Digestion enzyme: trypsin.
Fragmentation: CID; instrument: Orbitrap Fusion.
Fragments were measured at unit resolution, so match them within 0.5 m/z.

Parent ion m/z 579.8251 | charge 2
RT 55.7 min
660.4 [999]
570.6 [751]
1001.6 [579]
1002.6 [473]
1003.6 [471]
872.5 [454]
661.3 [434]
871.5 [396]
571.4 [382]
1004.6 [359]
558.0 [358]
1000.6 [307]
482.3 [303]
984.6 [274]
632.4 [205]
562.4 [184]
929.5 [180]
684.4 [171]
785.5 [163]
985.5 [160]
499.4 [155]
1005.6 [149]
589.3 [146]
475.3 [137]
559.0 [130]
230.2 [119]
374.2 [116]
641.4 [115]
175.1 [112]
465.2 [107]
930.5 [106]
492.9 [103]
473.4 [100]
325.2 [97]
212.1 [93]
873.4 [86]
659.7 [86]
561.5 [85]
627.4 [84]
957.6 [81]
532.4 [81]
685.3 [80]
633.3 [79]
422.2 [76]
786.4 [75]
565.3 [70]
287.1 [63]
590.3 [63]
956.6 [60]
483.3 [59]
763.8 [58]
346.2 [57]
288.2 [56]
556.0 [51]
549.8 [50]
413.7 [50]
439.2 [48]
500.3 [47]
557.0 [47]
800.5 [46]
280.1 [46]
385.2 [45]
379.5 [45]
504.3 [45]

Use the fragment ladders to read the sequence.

Given a precursor m/z of 579.8251 and a charge of 2+, the neutral mass equals 1157.636 Da.

In the y series, reading runs from the C-terminus and begins at water plus a proton (19.018):
y1 175.1: +156.1 = R
y2 288.2: +113.1 = L/I
y4 499.4: +211.2 = tentatively N + P, order unknown
y? 627.4: +128.0 = tentatively Q, or A + G, order unknown
y? 684.4: +57.0 = G
y? 785.5: +101.1 = T
y? 872.5: +87.0 = S
End of the y ladder to MH+: 286.1 = G with the terminal +229.16

b series, reading in from the N-terminus, initial value a proton (1.007):
b1 287.1: +286.1 = G with the terminal +229.16
b2 374.2: +87.1 = S
b3 475.3: +101.1 = T
b4 532.4: +57.1 = G
b5 589.3: +56.9 = G
b6 660.4: +71.1 = A
b8 871.5: +211.1 = tentatively N + P, order unknown
b9 984.6: +113.1 = L/I
From the last b ion to the whole peptide (MH+, less water): 156.0 = R

That gives (+229.16)-GSTGGA{211.1}LR; these steps do not settle the rest. L = Leu or Ile.

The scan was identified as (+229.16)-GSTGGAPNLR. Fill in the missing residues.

PN weighs 211.096, for the gap of 211.1.
The whole peptide comes to 1157.636 Da, against 1157.636 measured.

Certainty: 99%
Fragment assignments:
660.4 b6
872.5 y9
661.3 b6 iso1
871.5 b8
482.3 y4-NH3
984.6 b9
632.4 a6
684.4 y7
785.5 y8
985.5 b9 iso1
499.4 y4
589.3 b5
475.3 b3
374.2 b2
175.1 y1
873.4 y9 iso1
627.4 y6
532.4 b4
685.3 y7 iso1
786.4 y8 iso1
287.1 b1
590.3 b5 iso1
956.6 a9
483.3 y4-NH3 iso1
346.2 a2
288.2 y2
500.3 y4 iso1
385.2 y3-NH3
504.3 a4